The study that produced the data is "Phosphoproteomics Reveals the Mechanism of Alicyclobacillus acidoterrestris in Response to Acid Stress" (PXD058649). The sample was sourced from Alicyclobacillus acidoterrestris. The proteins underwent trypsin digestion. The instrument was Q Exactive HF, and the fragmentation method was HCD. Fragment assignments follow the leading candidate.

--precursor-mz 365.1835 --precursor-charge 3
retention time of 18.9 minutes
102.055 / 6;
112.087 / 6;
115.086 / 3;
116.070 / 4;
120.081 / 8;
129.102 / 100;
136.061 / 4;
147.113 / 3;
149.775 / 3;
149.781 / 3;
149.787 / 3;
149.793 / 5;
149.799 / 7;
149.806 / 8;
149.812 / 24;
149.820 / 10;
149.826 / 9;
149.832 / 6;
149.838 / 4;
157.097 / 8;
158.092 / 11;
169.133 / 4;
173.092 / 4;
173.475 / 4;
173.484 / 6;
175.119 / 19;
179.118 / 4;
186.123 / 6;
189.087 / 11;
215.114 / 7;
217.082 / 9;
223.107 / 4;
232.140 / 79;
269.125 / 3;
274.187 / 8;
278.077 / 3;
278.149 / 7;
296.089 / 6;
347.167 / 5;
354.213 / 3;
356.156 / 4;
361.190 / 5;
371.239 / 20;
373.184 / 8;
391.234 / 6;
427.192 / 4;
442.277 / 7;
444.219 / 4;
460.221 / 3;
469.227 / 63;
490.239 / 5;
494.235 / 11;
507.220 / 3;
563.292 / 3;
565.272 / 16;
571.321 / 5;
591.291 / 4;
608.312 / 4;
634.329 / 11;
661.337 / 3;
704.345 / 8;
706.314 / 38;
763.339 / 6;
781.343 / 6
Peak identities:
y1 175.119
y2 232.140
y3 347.167
y4 494.235
y5 565.272
y6^2 361.190
y8^2 469.227
b2 157.097
b9^2 460.221
y1-17 158.092
y2-17 215.114
y6-17 704.345
a2 129.102
int SE-28 189.087
int SE 217.082
int SER 373.184
int SERA 444.219
int RAFD 490.239
Imm-E 102.055
Imm-R-17 112.087
Imm-F 120.081
Likeliest peptide: GVSERAFDGR, near certain
Modifications: none; Theoretical neutral mass: 1092.5312 Da; Error: -2.3 ppm; Intensity explained: 58%; Backbone bonds with an ion: 7 of 9; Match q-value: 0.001; Source protein: Large ribosomal subunit protein uL5 (rplE, A0A9E7D1B5); Protein's organism: Alicyclobacillus acidoterrestris; Neutral mass: 1092.529 Da